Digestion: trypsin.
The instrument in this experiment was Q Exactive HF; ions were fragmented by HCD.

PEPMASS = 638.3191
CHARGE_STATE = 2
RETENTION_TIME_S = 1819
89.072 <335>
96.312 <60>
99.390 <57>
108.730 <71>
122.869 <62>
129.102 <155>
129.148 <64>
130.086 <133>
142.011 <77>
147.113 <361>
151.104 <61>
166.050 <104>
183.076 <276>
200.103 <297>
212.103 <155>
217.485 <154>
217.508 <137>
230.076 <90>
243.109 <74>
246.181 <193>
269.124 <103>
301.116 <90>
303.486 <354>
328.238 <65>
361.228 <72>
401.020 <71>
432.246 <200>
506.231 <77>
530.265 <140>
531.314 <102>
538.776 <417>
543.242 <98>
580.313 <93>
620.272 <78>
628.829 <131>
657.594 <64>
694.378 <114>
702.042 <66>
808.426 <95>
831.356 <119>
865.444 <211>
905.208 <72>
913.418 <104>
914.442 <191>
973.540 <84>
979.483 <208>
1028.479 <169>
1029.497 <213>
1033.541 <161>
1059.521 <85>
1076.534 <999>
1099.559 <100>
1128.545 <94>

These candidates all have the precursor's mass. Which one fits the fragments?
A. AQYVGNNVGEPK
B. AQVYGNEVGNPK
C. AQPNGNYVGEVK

Which one? C, AQPNGNYVGEVK.

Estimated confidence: confident
What each peak is: {"1076.534": "y10", "538.776": "y10(2+)", "147.113": "y1", "200.103": "b2", "183.076": "b2-NH3", "865.444": "y8", "979.483": "y9", "432.246": "y4", "246.181": "y2", "129.102": "y1-H2O", "212.103": "internal PN", "530.265": "y10-NH3(2+)", "130.086": "y1-NH3", "694.378": "y6", "269.124": "internal PNG", "531.314": "y5", "808.426": "y7", "1059.521": "y10-NH3"}